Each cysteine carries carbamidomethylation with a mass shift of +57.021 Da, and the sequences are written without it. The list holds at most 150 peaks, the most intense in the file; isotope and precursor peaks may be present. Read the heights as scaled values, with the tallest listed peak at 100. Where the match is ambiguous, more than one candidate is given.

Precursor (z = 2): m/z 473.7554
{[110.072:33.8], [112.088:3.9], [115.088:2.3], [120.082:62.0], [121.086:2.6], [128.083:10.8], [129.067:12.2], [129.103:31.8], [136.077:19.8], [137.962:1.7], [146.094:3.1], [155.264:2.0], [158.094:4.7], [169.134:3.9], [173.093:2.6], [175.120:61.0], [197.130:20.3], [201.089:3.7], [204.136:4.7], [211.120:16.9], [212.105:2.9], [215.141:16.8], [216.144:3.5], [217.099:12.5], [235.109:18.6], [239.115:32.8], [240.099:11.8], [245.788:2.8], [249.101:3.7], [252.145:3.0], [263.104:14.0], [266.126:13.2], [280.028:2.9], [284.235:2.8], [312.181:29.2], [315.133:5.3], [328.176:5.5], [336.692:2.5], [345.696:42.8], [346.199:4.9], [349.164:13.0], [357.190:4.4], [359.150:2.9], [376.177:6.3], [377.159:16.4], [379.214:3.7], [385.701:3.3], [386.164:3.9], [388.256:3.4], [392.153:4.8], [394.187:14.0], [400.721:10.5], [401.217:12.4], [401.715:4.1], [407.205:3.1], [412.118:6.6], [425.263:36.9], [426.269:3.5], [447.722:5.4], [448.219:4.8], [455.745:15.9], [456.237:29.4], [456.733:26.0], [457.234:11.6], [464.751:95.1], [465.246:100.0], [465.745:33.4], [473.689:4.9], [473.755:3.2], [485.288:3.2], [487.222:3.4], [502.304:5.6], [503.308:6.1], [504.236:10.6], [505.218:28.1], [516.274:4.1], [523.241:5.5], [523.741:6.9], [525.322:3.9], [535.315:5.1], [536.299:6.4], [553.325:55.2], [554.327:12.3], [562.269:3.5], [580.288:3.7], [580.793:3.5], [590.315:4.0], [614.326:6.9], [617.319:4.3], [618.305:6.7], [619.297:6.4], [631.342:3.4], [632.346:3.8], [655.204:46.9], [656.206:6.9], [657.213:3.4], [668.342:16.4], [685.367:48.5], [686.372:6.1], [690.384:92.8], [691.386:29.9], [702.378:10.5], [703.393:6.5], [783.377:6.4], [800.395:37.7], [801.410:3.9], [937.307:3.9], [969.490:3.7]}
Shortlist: {"QQHQIHR": "99%"}
Calculated monoisotopic mass: 945.4893 Da | Error: +7.3 ppm | Cleavages seen: 5 of 6 | Source protein: Nuclear receptor coactivator 5 (NCOA5, Q9HCD5) | Organism: Homo sapiens | Observed mass: 945.496 Da | Order not shown by the fragments: none
Annotation: precursor-NH3(2+) (465.246), precursor-H2O(2+) (464.751), y5 (690.384), y1 (175.120), y4 (553.325), y5(2+) (345.696), y3 (425.263), immonium H (110.072), precursor-NH3(2+) isotope (465.745), b2-H2O (239.115), y5 isotope (691.386), y2 (312.181), b4-NH3 (505.218), b3-NH3 (377.159), b3 (394.187), QH internal (266.126), y6-NH3(2+) (401.217), y4 isotope (554.327), b2-NH3 (240.099), b4-H2O (504.236), b5-NH3 (618.305), y4-NH3 (536.299), b3-H2O (376.177), y4-H2O (535.315), y5(2+) isotope (346.199), y1-NH3 (158.094), b5-H2O (617.319), y6-NH3(2+) isotope (401.715), HQIH internal (516.274), immonium R-NH3 (112.088), y6-NH3 (801.410), HQI internal (379.214), y3 isotope (426.269), precursor(2+) (473.755)

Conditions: Sampled organism(s): Homo sapiens. Ion dissociation was performed by HCD.